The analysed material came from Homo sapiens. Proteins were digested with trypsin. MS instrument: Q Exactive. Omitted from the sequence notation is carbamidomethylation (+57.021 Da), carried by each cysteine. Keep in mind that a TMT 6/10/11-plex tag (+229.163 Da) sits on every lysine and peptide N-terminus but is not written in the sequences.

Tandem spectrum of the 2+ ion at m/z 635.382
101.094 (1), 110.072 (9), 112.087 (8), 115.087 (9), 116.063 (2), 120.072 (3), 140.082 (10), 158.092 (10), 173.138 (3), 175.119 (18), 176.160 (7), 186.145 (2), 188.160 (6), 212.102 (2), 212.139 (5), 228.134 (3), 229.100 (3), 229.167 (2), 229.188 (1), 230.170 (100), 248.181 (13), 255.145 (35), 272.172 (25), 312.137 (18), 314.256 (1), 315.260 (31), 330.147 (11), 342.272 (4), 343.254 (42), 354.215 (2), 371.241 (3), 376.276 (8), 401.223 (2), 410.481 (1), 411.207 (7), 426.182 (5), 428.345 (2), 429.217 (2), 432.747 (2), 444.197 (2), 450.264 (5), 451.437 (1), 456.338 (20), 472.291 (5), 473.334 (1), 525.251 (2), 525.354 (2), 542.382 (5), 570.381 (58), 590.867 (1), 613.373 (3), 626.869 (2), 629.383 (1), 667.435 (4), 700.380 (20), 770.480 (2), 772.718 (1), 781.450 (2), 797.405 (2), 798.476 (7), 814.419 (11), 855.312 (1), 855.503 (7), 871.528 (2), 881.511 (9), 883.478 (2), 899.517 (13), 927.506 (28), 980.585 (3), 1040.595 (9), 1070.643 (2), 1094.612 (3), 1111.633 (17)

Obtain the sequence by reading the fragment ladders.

Precursor at m/z 635.382 and 2+, hence neutral mass 1268.749 Da.

The y-ion series, read from the C-terminus, with a start of 19.018 (water plus a proton):
y1 175.119: +156.101 = R
y2 272.172: +97.053 = P
y3 371.241: +99.069 = V
y4 472.291: +101.050 = T
y6 700.380: +228.089 = a gap that could be M + P, or N + N
y7 814.419: +114.039 = N
y8 927.506: +113.087 = L/I
From the final y ion to the whole peptide (MH+): 342.25 = L/I with the terminal +229.16

b ladder, read from the N-terminal end, beginning with a proton (1.007):
b1 343.254: +342.247 = L/I with the terminal +229.16
b2 456.338: +113.084 = L/I
b3 570.381: +114.043 = N
b4 667.435: +97.054 = P
b5 798.476: +131.041 = M
b6 899.517: +101.041 = T
Delta (MH+ - H2O - last b): 352.23 = an unresolved gap

Result: ILNPMTVPR, 1268.748 Da (calculated). The ladders do not distinguish L from I.

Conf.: high
Peak assignments: {"112.087": "imm. R-NH3", "158.092": "y(1)-NH3", "175.119": "y(1)", "212.102": "int NP", "228.134": "y(4)-NH3++", "229.100": "int PM", "230.170": "cleaved tag", "255.145": "y(2)-NH3", "272.172": "y(2)", "312.137": "int PMT-H2O", "315.260": "a(1)", "330.147": "int PMT", "343.254": "b(1)", "354.215": "y(3)-NH3", "371.241": "y(3)", "428.345": "a(2)", "429.217": "int PMTV", "456.338": "b(2)", "472.291": "y(4)", "542.382": "a(3)", "570.381": "b(3)", "626.869": "parent-NH3++", "667.435": "b(4)", "700.380": "y(6)", "770.480": "a(5)", "781.450": "b(5)-NH3", "797.405": "y(7)-NH3", "798.476": "b(5)", "814.419": "y(7)", "871.528": "a(6)", "881.511": "b(6)-H2O", "899.517": "b(6)", "927.506": "y(8)", "980.585": "b(7)-H2O"}